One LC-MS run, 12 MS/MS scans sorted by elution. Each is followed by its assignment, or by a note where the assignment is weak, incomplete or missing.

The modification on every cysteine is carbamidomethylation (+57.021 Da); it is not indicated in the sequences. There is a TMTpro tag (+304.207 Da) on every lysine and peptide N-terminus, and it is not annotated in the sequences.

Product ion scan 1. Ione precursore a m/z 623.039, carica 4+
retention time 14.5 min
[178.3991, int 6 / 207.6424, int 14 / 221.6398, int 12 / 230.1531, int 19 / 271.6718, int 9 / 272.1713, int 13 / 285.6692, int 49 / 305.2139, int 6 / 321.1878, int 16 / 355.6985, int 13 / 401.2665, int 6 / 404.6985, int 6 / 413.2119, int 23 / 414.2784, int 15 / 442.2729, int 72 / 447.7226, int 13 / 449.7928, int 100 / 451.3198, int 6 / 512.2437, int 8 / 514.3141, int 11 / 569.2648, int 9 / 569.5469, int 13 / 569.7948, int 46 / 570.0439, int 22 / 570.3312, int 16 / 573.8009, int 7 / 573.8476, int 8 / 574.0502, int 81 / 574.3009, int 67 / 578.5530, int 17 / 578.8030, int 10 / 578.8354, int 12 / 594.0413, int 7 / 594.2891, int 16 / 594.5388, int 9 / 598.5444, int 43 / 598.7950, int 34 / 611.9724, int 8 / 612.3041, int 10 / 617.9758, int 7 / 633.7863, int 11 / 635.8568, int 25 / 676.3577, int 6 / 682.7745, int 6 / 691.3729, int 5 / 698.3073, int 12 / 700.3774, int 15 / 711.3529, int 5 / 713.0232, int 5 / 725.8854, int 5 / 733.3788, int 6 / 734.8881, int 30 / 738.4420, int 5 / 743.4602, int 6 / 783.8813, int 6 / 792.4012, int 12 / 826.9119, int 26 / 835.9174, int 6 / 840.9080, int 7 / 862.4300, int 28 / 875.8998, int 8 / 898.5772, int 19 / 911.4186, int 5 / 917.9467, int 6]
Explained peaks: 221.6398 is b1^2+, 272.1713 is y2, 285.6692 is b2^2+, 305.2139 is whole tag, 321.1878 is b3^2+, 355.6985 is b4-H3PO4^2+, 401.2665 is y4^2+, 413.2119 is b5-H3PO4^2+, 414.2784 is a1, 442.2729 is b1, 449.7928 is y5^2+, 514.3141 is y6^2+, 570.3312 is b2, 578.8354 is y7^2+, 598.5444 is precursor-H3PO4^4+, 598.7950 is precursor-H3PO4^4+ isotope, 635.8568 is y8^2+, 682.7745 is b9-H3PO4^2+, 691.3729 is y9-H2O^2+, 700.3774 is y9^2+, 734.8881 is y10-H3PO4^2+, 783.8813 is y10^2+, 792.4012 is y11-H3PO4^2+, 875.8998 is y12-H3PO4^2+, 898.5772 is y5, 911.4186 is y13-H3PO4^2+
Best match: HQAS(+79.97)DS(+79.97)ENEEPPKPR 99%
Chemical formula: C86[13C]14H161N25[15N]4O40P2
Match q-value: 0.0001

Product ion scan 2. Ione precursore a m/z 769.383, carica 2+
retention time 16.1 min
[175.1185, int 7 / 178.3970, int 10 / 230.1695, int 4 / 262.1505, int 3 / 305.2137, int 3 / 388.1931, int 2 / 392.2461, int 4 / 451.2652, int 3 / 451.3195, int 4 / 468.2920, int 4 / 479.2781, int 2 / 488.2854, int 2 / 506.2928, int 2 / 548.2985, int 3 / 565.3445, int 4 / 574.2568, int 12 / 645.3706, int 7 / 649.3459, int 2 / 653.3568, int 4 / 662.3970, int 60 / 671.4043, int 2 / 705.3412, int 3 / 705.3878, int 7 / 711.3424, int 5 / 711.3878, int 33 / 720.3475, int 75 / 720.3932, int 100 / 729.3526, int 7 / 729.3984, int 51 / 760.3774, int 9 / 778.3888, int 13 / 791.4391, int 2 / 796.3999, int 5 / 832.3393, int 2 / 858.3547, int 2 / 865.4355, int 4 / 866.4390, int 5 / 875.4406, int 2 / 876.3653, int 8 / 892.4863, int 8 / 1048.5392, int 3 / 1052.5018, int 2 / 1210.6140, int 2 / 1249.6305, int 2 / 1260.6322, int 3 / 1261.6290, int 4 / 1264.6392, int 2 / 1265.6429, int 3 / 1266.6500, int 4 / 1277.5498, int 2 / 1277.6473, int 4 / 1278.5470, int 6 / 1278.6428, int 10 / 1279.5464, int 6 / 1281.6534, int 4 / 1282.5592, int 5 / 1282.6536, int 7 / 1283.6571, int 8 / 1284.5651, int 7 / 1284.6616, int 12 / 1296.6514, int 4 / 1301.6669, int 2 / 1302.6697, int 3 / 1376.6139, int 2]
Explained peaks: 175.1185 is y1, 305.2137 is whole tag, 392.2461 is b1, 451.2652 is y4-NH3, 468.2920 is y4, 479.2781 is b2, 488.2854 is internal PPPPV, 548.2985 is b3-H3PO4, 565.3445 is y5, 645.3706 is y6-NH3, 649.3459 is b4-H3PO4, 662.3970 is y6, 720.3932 is precursor-H3PO4^2+, 760.3774 is precursor-H2O^2+, 778.3888 is b5-H3PO4, 791.4391 is y7, 858.3547 is b5-H2O, 875.4406 is b6-H3PO4, 876.3653 is b5, 892.4863 is y8, 1048.5392 is y10-H3PO4
Best match: SSS(+79.97)TEPPPPVR 98%
Chemical formula: C57[13C]7H106N15[15N]2O24P
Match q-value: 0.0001

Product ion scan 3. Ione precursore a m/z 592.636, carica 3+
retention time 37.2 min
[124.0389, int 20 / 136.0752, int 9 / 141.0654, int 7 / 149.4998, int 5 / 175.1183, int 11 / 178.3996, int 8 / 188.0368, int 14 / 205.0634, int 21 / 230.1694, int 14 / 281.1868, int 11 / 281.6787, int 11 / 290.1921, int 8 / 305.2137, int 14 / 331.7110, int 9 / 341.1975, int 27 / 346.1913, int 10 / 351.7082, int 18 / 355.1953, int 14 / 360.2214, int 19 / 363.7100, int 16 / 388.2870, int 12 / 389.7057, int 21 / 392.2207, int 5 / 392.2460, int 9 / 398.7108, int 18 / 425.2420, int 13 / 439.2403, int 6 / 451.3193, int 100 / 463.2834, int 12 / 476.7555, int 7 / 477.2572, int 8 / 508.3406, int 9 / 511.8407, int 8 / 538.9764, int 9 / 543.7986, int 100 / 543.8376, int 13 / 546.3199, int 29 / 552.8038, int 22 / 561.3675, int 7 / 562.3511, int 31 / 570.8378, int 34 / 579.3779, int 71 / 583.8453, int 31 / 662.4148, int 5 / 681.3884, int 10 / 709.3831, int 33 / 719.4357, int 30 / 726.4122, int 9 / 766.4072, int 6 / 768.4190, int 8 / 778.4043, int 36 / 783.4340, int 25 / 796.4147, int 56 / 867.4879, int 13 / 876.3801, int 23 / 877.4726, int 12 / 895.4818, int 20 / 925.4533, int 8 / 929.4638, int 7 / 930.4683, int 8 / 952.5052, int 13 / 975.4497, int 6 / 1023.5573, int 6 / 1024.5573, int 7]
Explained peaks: 136.0752 is immonium Y, 205.0634 is internal GM(+15.99), 281.6787 is y2-NH3^2+, 290.1921 is y2^2+, 305.2137 is whole tag, 331.7110 is y3-CH4SO^2+, 355.1953 is y3-NH3^2+, 360.2214 is y4-CH4SO^2+, 363.7100 is y3^2+, 392.2207 is y4^2+, 392.2460 is b1, 451.3193 is y1, 463.2834 is b2, 476.7555 is y6-NH3^2+, 546.3199 is b3-H3PO4, 561.3675 is y2-H2O, 562.3511 is y2-NH3, 579.3779 is y2, 662.4148 is y3-CH4SO, 709.3831 is b4-H3PO4, 719.4357 is y4-CH4SO, 726.4122 is y3, 766.4072 is y4-NH3, 783.4340 is y4, 796.4147 is b5-H3PO4, 876.3801 is b5-H2O, 895.4818 is b6-H3PO4, 952.5052 is b7-H3PO4, 975.4497 is b6-H2O
Best match: SAT(+79.97)YSVGM(+15.99)QK 98%
Chemical formula: C61[13C]14H125N14[15N]4O26PS
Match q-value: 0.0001

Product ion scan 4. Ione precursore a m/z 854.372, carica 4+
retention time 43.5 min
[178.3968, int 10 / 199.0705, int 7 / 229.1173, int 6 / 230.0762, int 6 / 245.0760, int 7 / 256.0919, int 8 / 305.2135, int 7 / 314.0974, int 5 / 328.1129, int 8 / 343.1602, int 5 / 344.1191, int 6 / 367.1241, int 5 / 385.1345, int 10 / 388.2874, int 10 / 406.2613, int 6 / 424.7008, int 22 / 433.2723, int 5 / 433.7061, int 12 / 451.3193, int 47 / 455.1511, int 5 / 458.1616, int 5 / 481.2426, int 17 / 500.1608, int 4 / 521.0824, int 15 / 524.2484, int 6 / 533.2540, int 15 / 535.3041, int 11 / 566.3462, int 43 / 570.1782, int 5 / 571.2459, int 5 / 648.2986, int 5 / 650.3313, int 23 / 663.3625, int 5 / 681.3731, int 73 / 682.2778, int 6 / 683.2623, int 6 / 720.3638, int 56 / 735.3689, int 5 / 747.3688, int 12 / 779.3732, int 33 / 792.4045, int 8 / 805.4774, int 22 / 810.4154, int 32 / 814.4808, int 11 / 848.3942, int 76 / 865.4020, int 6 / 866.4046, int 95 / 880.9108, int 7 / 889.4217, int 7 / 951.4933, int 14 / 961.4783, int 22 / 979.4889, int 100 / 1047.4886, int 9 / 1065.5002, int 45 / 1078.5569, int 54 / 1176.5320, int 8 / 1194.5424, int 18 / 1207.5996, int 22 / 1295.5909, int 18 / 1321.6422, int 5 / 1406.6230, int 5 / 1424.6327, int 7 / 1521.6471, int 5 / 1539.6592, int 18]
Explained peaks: 229.1173 is internal VE, 230.0762 is internal ND, 245.0760 is internal ED, 305.2135 is whole tag, 343.1602 is internal VEN, 344.1191 is internal NND, 406.2613 is b1, 451.3193 is y1, 458.1616 is internal NNDN, 533.2540 is y7-H3PO4^2+, 535.3041 is b2, 566.3462 is y2, 648.2986 is y9-H3PO4^2+, 650.3313 is b3, 663.3625 is y3-H2O, 681.3731 is y3, 779.3732 is b4, 792.4045 is y4-H2O, 810.4154 is y4, 848.3942 is b5-H2O, 866.4046 is b5, 951.4933 is a6, 961.4783 is b6-H2O, 979.4889 is b6, 1065.5002 is y7-H3PO4, 1078.5569 is b7, 1194.5424 is y8-H3PO4, 1207.5996 is b8, 1295.5909 is y9-H3PO4, 1321.6422 is b9, 1424.6327 is y10-H3PO4, 1539.6592 is y11-H3PO4
Best match: TEDESLVENNDNIDETEGS(+79.97)EEDDK 99%
Chemical formula: C122[13C]14H215N30[15N]4O65P
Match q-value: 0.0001

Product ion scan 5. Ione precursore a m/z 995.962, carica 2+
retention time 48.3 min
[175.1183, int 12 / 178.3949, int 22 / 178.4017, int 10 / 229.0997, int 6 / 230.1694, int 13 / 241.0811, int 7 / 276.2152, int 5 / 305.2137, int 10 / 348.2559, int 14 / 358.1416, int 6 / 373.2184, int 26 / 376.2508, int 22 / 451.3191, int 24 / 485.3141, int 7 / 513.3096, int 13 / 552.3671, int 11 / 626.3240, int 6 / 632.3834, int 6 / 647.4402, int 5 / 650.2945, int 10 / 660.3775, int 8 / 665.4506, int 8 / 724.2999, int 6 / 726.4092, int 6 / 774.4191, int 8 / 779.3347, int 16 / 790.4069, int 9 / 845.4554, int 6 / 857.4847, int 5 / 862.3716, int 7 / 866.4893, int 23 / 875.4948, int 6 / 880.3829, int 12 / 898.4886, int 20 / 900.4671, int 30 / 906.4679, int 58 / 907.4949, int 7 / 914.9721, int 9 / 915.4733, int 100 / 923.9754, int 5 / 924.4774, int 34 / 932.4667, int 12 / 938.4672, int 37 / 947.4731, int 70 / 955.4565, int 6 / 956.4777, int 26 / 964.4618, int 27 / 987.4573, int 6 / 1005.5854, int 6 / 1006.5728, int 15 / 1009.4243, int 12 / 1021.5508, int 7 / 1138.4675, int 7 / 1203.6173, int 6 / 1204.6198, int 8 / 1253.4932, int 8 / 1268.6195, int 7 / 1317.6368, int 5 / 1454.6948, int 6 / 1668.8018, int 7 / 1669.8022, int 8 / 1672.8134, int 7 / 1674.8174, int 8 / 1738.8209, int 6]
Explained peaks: 175.1183 is y1, 305.2137 is whole tag, 348.2559 is a1, 373.2184 is y3, 376.2508 is b1, 485.3141 is a2, 513.3096 is b2, 626.3240 is y6-H3PO4, 632.3834 is a3, 660.3775 is b3, 724.2999 is y6, 774.4191 is b4, 845.4554 is b5, 1203.6173 is b8-CH4SO, 1204.6198 is b8-CH4SO isotope
Best match: AHFNAM(+15.99)FQPSS(+79.97)PTR 85% / AHFNAM(+15.99)FQPS(+79.97)SPTR 10%
Chemical formula: C78[13C]7H129N22[15N]2O27PS

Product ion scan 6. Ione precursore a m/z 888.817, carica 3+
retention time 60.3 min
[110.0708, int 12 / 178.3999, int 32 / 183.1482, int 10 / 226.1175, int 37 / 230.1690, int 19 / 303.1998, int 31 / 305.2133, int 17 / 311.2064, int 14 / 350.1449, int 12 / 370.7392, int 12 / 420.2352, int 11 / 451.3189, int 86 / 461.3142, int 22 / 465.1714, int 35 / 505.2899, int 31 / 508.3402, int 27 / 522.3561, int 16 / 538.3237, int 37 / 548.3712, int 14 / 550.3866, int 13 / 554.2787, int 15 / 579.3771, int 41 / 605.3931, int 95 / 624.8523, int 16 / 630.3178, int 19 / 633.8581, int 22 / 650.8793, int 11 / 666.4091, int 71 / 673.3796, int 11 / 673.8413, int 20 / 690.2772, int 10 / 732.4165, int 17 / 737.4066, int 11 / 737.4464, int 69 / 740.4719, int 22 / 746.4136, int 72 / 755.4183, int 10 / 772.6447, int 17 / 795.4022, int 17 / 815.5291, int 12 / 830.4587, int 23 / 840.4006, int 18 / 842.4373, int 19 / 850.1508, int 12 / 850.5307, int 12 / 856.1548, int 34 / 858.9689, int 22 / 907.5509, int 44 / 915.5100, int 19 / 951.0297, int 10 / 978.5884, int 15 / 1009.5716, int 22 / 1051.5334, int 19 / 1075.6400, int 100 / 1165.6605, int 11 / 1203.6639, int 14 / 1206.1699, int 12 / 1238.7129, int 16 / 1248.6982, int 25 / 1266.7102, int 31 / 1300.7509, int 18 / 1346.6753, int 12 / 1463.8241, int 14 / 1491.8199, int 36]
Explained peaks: 226.1175 is internal PQ, 305.2133 is whole tag, 370.7392 is b4-H3PO4^2+, 451.3189 is y1, 461.3142 is b1, 505.2899 is b7-H3PO4^2+, 522.3561 is y2, 538.3237 is y9^2+, 554.2787 is b7^2+, 579.3771 is y3, 633.8581 is b10-H3PO4^2+, 650.8793 is y11^2+, 666.4091 is y4, 673.8413 is b10-H2O^2+, 737.4464 is y5, 740.4719 is b4-H3PO4, 746.4136 is b12-H3PO4^2+, 795.4022 is b12^2+, 830.4587 is b14-H3PO4^2+, 850.5307 is y6, 856.1548 is precursor-H3PO4^3+, 858.9689 is b15-H3PO4^2+, 907.5509 is y7, 915.5100 is b16-H3PO4^2+, 951.0297 is b17-H3PO4^2+, 978.5884 is y8, 1009.5716 is b7-H3PO4, 1075.6400 is y9, 1165.6605 is b9-H3PO4, 1266.7102 is b10-H3PO4, 1300.7509 is y11, 1346.6753 is b10-H2O, 1491.8199 is b12-H3PO4
Best match: RPLS(+79.97)GPDVGTPQPAGLASGAK 99%
Chemical formula: C101[13C]14H193N28[15N]4O37P
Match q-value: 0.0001

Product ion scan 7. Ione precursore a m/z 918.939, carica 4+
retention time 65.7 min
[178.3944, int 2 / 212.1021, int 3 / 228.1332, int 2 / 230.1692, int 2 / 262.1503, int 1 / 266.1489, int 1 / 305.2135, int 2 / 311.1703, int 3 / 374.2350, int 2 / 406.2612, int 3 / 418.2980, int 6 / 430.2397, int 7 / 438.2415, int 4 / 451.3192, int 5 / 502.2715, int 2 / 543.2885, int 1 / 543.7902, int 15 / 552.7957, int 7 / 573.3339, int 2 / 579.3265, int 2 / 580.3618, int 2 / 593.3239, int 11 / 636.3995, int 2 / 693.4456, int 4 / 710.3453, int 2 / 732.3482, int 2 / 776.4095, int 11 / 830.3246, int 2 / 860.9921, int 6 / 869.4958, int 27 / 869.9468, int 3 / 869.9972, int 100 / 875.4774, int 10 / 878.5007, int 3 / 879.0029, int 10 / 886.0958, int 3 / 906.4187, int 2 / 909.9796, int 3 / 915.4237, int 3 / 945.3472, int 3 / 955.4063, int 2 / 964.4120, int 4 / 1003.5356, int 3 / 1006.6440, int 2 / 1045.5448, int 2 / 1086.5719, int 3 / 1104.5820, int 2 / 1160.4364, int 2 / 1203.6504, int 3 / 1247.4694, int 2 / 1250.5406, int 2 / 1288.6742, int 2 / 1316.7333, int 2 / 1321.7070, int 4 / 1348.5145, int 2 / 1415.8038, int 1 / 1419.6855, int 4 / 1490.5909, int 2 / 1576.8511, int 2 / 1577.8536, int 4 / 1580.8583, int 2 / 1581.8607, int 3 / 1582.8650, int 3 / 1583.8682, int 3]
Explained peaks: 262.1503 is y2, 266.1489 is internal PPA, 305.2135 is whole tag, 406.2612 is b1, 430.2397 is y4, 776.4095 is b5, 875.4774 is b6, 915.4237 is y19-H3PO4^2+, 945.3472 is y8, 955.4063 is y19-H2O^2+, 964.4120 is y19^2+, 1003.5356 is b7, 1086.5719 is b8-H2O, 1104.5820 is b8, 1160.4364 is y10, 1203.6504 is b9, 1247.4694 is y11, 1250.5406 is y12-H3PO4, 1316.7333 is b10, 1348.5145 is y12, 1415.8038 is b11, 1490.5909 is y14
Best match: TPSGEVQTVLVQDSPPATAAATSNTTCSS(+79.97)PASR 75% / TPSGEVQTVLVQDSPPATAAATSNTTCS(+79.97)SPASR 15% / TPSGEVQTVLVQDSPPATAAATSNTT(+79.97)CSSPASR 5%

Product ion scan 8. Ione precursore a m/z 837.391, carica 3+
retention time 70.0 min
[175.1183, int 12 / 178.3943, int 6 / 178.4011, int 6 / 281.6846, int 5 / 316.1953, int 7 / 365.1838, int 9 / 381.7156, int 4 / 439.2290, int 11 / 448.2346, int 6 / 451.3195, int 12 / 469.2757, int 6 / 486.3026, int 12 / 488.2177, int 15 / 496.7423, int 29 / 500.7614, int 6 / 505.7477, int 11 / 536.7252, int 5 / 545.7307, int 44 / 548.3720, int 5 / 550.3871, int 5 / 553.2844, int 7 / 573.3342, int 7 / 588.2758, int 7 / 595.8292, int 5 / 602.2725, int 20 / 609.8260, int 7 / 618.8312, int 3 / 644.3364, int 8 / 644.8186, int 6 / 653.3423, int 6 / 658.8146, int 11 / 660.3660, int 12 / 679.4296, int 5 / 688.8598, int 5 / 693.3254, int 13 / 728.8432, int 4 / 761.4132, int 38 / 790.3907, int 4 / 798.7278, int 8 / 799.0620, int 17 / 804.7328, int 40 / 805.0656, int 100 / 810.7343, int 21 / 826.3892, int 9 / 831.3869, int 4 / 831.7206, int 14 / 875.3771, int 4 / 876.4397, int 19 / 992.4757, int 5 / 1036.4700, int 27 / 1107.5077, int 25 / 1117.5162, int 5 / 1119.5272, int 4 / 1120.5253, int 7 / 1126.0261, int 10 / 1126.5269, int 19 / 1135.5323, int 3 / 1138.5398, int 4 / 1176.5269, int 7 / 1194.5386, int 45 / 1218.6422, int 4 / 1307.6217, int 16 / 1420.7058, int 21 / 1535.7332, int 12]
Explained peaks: 175.1183 is y1, 281.6846 is b2^2+, 316.1953 is b3-H3PO4^2+, 365.1838 is b3^2+, 381.7156 is b4-H3PO4^2+, 439.2290 is b5-H3PO4^2+, 469.2757 is y4-NH3, 486.3026 is y4, 488.2177 is b5^2+, 496.7423 is b6-H3PO4^2+, 536.7252 is b6-H2O^2+, 545.7307 is b6^2+, 553.2844 is b7-H3PO4^2+, 573.3342 is y5, 602.2725 is b7^2+, 609.8260 is b8-H3PO4^2+, 653.3423 is b9-H3PO4^2+, 658.8146 is b8^2+, 660.3660 is y6, 688.8598 is b10-H3PO4^2+, 693.3254 is b9-H2O^2+, 728.8432 is b10-H2O^2+, 761.4132 is y7, 804.7328 is precursor-H3PO4^3+, 805.0656 is precursor-H3PO4^3+ isotope, 826.3892 is b12-H3PO4^2+, 831.3869 is precursor-H2O^3+, 831.7206 is precursor-NH3^3+, 875.3771 is b12^2+, 876.4397 is y8, 992.4757 is b6-H3PO4, 1036.4700 is y9, 1107.5077 is y10, 1119.5272 is b18-H3PO4^2+, 1176.5269 is y11-H2O, 1194.5386 is y11, 1218.6422 is b8-H3PO4, 1307.6217 is y12, 1420.7058 is y13, 1535.7332 is y14
Best match: TRS(+79.97)MDDLLSACDTSSPLTR 75% / T(+79.97)RSMDDLLSACDTSSPLTR 20%

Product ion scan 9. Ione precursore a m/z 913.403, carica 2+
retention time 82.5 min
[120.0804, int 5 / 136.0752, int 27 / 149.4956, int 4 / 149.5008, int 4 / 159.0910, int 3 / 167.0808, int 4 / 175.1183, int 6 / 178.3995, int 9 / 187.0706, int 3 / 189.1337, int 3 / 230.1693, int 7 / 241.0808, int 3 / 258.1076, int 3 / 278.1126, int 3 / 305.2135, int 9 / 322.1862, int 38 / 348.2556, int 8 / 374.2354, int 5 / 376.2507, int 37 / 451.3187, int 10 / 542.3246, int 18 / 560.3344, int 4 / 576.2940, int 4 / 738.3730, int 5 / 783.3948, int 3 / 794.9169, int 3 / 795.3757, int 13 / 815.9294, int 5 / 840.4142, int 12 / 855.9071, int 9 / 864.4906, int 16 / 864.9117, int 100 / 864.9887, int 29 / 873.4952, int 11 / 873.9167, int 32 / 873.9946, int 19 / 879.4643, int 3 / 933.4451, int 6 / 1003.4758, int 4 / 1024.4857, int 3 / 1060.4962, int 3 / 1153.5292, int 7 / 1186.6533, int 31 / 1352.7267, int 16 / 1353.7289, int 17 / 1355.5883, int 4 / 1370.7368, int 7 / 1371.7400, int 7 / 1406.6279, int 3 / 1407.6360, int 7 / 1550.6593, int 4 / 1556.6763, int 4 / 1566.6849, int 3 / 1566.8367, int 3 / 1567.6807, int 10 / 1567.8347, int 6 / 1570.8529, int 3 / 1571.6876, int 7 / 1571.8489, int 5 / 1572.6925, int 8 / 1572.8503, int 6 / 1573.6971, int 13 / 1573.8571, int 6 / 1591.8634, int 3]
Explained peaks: 120.0804 is immonium F, 159.0910 is immonium W, 175.1183 is y1, 305.2135 is whole tag, 322.1862 is y2, 576.2940 is b3-H3PO4, 795.3757 is y6, 933.4451 is b6-H3PO4, 1406.6279 is b10-H3PO4
Best match: S(+79.97)SDELDAWTDFR 80% / SS(+79.97)DELDAWTDFR 10%

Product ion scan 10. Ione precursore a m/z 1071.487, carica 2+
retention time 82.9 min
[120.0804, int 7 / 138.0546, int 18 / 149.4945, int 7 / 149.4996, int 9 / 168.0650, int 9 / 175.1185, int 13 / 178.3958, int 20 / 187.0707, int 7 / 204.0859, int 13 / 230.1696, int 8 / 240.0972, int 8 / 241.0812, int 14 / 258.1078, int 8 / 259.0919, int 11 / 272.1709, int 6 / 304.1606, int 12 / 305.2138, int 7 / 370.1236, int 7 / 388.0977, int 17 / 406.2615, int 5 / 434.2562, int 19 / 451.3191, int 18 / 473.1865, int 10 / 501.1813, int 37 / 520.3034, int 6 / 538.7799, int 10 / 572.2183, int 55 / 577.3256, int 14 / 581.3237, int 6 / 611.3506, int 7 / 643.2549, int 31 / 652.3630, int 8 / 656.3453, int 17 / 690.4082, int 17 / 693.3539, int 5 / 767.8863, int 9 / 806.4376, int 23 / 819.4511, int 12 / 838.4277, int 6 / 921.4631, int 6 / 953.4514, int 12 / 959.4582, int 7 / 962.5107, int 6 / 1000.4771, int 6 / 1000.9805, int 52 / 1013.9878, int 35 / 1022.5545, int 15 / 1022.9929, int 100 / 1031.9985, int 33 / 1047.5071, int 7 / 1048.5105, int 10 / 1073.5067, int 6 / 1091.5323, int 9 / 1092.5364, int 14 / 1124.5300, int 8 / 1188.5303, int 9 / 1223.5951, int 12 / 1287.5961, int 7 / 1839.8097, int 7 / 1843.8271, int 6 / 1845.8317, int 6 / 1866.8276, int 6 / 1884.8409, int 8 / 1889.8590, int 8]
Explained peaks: 120.0804 is immonium F, 175.1185 is y1, 304.1606 is y2, 305.2138 is whole tag, 406.2615 is a1, 434.2562 is b1, 581.3237 is b2, 652.3630 is b3, 693.3539 is y5, 806.4376 is y6, 838.4277 is b5, 921.4631 is y7, 953.4514 is b6, 1091.5323 is y9-H3PO4
Best match: EFAGEDTS(+79.97)DLFLEER 55% / EFAGEDT(+79.97)SDLFLEER 35%

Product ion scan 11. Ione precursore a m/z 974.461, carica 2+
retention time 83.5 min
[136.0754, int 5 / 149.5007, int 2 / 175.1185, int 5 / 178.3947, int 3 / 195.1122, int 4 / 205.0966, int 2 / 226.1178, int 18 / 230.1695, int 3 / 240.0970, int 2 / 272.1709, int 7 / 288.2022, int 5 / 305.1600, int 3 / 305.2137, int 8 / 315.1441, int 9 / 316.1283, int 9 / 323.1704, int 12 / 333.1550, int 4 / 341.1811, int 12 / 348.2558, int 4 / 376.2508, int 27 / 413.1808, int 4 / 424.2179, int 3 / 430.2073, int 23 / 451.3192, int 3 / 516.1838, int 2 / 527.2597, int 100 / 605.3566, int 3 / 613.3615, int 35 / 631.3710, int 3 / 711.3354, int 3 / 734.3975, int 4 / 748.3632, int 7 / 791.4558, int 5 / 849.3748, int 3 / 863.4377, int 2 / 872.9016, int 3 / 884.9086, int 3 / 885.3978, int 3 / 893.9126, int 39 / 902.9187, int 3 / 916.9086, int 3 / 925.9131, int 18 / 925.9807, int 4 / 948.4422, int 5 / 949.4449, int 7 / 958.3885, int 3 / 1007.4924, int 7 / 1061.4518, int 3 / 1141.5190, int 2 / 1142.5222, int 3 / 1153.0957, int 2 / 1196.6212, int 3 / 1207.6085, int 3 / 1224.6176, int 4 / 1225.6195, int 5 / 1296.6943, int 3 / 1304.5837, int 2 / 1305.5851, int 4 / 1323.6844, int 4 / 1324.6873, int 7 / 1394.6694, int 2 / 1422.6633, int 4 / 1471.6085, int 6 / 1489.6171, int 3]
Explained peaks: 136.0754 is immonium Y, 195.1122 is internal PP, 205.0966 is y1, 226.1178 is internal PQ, 305.2137 is whole tag, 315.1441 is y2-H2O, 316.1283 is y2-NH3, 323.1704 is internal PPQ, 333.1550 is y2, 348.2558 is a1, 376.2508 is b1, 413.1808 is y3-NH3, 430.2073 is y3, 527.2597 is y4, 613.3615 is b4-H2O, 631.3710 is b4, 1141.5190 is b8-H2O, 1142.5222 is b8-H2O isotope, 1224.6176 is b9-H3PO4, 1225.6195 is b9-H3PO4 isotope, 1304.5837 is b9-H2O, 1323.6844 is b10-H3PO4
Best match: APGTPT(+79.97)YSYVPPQW 50% / APGTPTYS(+79.97)YVPPQW 30% / APGT(+79.97)PTYSYVPPQW 15%

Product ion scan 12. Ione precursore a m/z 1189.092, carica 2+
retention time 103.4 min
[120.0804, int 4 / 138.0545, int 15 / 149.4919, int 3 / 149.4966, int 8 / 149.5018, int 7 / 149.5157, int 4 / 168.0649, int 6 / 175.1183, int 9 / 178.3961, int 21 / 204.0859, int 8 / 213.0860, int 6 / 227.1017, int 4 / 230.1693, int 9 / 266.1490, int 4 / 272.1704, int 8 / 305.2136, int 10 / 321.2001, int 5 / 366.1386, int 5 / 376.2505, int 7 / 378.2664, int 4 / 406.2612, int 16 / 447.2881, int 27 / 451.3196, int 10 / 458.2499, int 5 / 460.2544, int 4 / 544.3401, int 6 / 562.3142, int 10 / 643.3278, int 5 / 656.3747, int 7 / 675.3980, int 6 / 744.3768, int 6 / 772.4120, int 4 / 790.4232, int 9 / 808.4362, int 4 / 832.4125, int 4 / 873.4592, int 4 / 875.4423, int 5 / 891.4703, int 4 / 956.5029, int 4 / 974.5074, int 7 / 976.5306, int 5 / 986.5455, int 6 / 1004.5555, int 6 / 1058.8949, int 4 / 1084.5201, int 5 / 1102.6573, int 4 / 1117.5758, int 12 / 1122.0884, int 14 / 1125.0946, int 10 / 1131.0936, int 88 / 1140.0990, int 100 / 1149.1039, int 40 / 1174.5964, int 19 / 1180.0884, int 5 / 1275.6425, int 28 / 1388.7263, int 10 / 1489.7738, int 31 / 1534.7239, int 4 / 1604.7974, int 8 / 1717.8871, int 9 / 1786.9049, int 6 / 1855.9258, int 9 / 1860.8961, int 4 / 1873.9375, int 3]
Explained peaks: 175.1183 is y1, 272.1704 is y2, 305.2136 is whole tag, 378.2664 is a1, 406.2612 is b1, 458.2499 is y3, 562.3142 is b3-H3PO4, 643.3278 is y5, 675.3980 is b4-H3PO4, 744.3768 is y6, 790.4232 is b5-H3PO4, 891.4703 is b6-H3PO4, 1004.5555 is b7-H3PO4, 1084.5201 is b7-H2O, 1117.5758 is y9, 1140.0990 is precursor-H3PO4^2+, 1174.5964 is y10, 1180.0884 is precursor-H2O^2+, 1275.6425 is y11, 1388.7263 is y12, 1489.7738 is y13, 1604.7974 is y14, 1717.8871 is y15, 1786.9049 is y16-H3PO4, 1873.9375 is y17-H3PO4
Best match: TSS(+79.97)LDTITGPYLTGQWPR 85% / TS(+79.97)SLDTITGPYLTGQWPR 10%
Chemical formula: C97[13C]7H163N24[15N]2O35P
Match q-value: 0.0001

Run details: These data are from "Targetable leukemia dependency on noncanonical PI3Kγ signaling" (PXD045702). Organism of origin: Homo sapiens. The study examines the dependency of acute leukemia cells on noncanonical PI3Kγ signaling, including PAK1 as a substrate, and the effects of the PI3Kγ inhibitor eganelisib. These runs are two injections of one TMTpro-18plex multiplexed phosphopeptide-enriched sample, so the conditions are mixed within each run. The sample: extract: phosphopeptide enrichment (Fe-NTA). Peptides were produced with trypsin as the protease. Which instrument and fragmentation? Orbitrap Fusion Lumos and HCD.